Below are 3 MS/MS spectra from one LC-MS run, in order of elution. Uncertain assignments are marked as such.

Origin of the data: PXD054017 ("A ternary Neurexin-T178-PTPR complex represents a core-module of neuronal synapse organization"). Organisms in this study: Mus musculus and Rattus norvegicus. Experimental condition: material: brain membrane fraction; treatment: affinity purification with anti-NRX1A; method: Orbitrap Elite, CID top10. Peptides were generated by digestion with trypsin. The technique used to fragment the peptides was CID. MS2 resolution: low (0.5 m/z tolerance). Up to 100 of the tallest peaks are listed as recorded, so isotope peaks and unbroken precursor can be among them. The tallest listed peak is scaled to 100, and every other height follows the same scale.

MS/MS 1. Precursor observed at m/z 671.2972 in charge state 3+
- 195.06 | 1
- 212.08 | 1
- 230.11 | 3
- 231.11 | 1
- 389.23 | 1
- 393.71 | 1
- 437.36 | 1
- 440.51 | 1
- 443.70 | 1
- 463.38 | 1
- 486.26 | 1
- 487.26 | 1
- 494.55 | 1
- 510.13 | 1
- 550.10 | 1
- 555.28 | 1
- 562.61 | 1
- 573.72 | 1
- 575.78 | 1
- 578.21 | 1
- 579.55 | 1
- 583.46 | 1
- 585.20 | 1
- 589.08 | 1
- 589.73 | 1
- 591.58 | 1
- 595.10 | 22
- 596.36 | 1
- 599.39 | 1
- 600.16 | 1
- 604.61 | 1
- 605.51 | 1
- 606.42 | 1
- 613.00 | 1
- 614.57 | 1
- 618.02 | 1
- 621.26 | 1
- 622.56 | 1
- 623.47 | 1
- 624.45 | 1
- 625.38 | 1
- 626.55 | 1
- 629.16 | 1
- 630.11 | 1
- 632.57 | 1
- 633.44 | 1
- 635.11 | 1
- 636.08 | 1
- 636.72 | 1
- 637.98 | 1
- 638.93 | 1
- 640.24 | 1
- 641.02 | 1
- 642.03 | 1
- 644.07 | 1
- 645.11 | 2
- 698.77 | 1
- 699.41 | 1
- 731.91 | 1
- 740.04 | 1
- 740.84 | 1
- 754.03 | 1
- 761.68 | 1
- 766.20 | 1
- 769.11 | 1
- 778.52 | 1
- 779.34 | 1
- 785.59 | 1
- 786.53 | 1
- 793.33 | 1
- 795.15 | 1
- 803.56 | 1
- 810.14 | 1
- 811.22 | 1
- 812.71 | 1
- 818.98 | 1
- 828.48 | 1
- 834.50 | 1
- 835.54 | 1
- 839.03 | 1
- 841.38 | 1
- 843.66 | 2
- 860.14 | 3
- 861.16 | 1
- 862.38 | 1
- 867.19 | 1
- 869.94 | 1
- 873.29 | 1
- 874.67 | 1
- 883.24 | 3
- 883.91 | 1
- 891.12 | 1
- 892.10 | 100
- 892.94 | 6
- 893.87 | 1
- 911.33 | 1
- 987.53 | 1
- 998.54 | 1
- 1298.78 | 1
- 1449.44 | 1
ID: TQPPM(ox)QYYNSQGDTTHK
Confidence in the match: tentative
Other candidates: none in contention
Fragment matches: 892.10 (y(15)++), 595.10 (y(15)+++), 230.11 (b(2)), 843.66 (y(14)++)

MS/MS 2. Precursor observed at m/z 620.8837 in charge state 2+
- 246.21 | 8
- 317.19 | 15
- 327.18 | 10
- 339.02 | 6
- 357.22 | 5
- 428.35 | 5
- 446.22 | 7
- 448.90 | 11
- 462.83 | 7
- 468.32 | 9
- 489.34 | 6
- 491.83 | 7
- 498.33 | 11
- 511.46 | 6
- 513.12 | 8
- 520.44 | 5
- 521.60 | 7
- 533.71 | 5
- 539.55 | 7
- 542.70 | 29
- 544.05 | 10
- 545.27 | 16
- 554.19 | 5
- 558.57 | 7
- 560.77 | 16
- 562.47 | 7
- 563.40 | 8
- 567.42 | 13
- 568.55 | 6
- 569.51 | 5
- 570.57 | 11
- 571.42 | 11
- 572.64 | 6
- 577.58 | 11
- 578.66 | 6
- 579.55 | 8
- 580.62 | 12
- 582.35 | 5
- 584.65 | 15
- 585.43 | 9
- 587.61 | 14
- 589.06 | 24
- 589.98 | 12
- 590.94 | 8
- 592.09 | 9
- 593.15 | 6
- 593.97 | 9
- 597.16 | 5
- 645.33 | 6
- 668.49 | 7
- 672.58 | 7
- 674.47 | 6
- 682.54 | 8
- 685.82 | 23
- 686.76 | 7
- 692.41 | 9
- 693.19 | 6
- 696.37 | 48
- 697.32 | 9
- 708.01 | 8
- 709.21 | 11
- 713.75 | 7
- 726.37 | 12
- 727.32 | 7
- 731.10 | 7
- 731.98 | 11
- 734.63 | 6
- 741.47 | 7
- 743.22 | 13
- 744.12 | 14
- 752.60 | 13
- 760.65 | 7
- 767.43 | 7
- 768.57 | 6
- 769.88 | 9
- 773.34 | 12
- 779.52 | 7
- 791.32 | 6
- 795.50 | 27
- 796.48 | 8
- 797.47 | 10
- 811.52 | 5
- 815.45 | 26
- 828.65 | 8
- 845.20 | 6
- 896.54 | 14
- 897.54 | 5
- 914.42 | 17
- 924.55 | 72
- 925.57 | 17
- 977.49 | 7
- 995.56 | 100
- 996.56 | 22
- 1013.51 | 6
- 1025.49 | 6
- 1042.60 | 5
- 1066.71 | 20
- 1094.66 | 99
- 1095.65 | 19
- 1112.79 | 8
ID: VVLRVEVEAVK
Confidence in the match: firm
Other candidates: none in contention
PTMs: none
Intensity explained: 42%
Fragment matches: 995.56 (b(9)), 1094.66 (b(10)), 924.55 (b(8)), 696.37 (b(6)), 795.50 (b(7)), 996.56 (b(9) iso1), 1095.65 (b(10) iso1), 925.57 (b(8) iso1), 545.27 (y(5)), 317.19 (y(3)), 896.54 (a(8)), 567.42 (b(5)), 773.34 (y(7)), 468.32 (b(4)), 697.32 (b(6) iso1), 796.48 (b(7) iso1), 246.21 (y(2)), 977.49 (b(9)-H2O), 446.22 (y(4)), 568.55 (b(5) iso1), 1042.60 (y(9))

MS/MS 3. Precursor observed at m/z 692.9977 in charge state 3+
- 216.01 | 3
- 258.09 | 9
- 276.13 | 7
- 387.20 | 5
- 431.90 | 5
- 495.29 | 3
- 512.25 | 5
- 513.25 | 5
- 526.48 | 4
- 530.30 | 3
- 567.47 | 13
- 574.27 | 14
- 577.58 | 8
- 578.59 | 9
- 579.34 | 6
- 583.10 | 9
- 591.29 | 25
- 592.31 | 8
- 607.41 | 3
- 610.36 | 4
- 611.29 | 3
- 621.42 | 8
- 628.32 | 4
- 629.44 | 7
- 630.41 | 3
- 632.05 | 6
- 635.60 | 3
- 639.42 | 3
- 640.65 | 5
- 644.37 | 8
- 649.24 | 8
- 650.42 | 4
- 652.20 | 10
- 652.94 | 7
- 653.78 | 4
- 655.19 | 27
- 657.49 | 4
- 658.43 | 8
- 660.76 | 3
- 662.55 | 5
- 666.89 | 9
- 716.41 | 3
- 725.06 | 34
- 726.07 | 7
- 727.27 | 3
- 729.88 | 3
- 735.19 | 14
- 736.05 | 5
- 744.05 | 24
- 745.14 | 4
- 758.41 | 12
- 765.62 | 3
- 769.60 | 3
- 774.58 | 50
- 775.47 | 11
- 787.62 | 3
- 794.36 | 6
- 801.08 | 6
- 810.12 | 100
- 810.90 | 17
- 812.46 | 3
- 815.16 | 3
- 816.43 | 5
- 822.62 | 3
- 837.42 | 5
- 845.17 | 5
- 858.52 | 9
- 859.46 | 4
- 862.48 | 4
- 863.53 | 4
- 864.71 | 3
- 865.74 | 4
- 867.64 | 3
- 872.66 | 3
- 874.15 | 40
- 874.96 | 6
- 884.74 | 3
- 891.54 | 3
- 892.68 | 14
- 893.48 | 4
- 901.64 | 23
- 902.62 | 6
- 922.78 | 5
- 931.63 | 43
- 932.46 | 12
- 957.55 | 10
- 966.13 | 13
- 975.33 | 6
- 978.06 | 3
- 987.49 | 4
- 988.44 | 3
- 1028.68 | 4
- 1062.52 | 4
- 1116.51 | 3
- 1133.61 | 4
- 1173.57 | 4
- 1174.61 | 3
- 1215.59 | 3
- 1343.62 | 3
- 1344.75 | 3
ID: NTDKAVSVEAAERDWEEK
Confidence in the match: firm
Other candidates: none in contention
PTMs: none
Intensity explained: 58%
Fragment matches: 810.12 (y(14)++), 774.58 (y(13)++), 931.63 (y(16)++), 874.15 (y(15)++), 725.06 (y(12)++), 655.19 (y(17)+++), 591.29 (y(4)), 744.05 (b(14)++), 901.64 (b(16)++), 892.68 (b(16)-H2O++), 574.27 (y(4)-NH3), 966.13 (b(17)++), 567.47 (y(9)++), 583.10 (y(15)+++), 258.09 (y(2)-H2O), 621.42 (y(16)+++), 644.37 (b(17)+++), 592.31 (y(4) iso1), 276.13 (y(2)), 629.44 (b(6)), 387.20 (y(3)-H2O), 512.25 (b(5)-H2O), 862.48 (y(6)), 1133.61 (y(9)), 1062.52 (y(8)), 716.41 (b(7)), 1215.59 (b(12)), 630.41 (b(6) iso1), 216.01 (b(2)), 530.30 (b(5))